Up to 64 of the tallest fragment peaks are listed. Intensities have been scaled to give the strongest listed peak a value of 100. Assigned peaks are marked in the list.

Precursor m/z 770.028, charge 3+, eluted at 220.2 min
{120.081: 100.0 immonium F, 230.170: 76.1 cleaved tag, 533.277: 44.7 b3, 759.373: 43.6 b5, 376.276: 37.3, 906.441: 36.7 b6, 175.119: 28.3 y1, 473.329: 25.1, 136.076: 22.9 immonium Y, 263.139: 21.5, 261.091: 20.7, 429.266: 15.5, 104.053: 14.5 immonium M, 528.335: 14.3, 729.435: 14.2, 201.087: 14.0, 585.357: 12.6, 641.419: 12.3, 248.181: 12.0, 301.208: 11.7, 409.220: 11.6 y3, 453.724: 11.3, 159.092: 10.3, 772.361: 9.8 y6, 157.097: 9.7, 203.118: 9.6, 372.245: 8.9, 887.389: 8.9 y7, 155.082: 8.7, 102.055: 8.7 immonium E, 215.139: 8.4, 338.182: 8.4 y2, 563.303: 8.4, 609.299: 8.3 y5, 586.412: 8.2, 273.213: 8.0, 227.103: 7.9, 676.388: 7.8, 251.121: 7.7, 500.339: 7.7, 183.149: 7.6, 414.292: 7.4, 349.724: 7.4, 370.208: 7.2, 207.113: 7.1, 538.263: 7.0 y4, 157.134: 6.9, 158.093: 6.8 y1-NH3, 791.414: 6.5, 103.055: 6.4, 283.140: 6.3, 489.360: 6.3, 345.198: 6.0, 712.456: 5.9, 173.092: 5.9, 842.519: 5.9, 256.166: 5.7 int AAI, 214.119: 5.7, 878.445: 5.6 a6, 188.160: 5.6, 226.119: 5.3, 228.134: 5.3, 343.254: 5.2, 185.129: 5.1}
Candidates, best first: {"[+229.1629]-TSDPEFMEAAIDYAEAYR": "99%"}
Mods: a TMT 6/10/11-plex tag on the N-terminus; Monoisotopic mass: 2307.0568 Da; Intensity explained: 49%; Cleavages seen: 10 of 17; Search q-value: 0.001; Observed mass: 2307.062 Da

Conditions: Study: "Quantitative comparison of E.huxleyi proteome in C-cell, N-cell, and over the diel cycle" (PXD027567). The sample material stems from Emiliania huxleyi. The proteins had been digested by trypsin. Acquisition: HCD on Q Exactive HF.